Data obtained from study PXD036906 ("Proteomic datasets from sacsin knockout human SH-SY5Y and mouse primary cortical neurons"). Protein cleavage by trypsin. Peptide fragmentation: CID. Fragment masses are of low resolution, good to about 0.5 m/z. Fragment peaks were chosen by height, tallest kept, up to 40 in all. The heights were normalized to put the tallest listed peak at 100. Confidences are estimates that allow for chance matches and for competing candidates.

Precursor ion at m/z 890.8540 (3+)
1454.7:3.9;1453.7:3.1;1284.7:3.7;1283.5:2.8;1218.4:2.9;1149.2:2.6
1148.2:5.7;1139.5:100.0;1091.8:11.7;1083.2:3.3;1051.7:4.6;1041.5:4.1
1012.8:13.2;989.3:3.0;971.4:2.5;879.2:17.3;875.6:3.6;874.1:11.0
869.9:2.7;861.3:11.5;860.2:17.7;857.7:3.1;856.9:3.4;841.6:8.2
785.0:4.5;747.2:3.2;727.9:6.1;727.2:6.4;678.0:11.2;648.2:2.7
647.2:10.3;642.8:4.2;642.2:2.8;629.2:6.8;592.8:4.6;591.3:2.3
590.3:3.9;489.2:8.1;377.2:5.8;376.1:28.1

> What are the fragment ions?
1139.5 (b20-H2O²⁺); 376.1 (y1); 860.2 (b6); 1012.8 (b17²⁺); 1091.8 (b19²⁺); 861.3 (b6 isotope); 678.0 (b11²⁺); 647.2 (y4); 841.6 (b14²⁺); 489.2 (y2); 629.2 (y4-H2O); 727.2 (b12²⁺); 377.2 (y1 isotope); 1148.2 (b20²⁺); 590.3 (y3); 747.2 (b5); 1453.7 (b12); 1283.5 (b10); 642.2 (b10²⁺); 971.4 (y7-H2O)

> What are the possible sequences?
[TMT6plex]-DLFAALPQVVAVDINDLGTIK[TMT6plex] [0.99]

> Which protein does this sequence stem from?
Rho family-interacting cell polarization regulator 1 (Ripor1, Q68FE6), residues 289 to 309.

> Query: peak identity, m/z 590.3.
mz=590.3; ion=y3; description=the last 3 residues (TIK), charge 1+

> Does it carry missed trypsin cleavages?
None.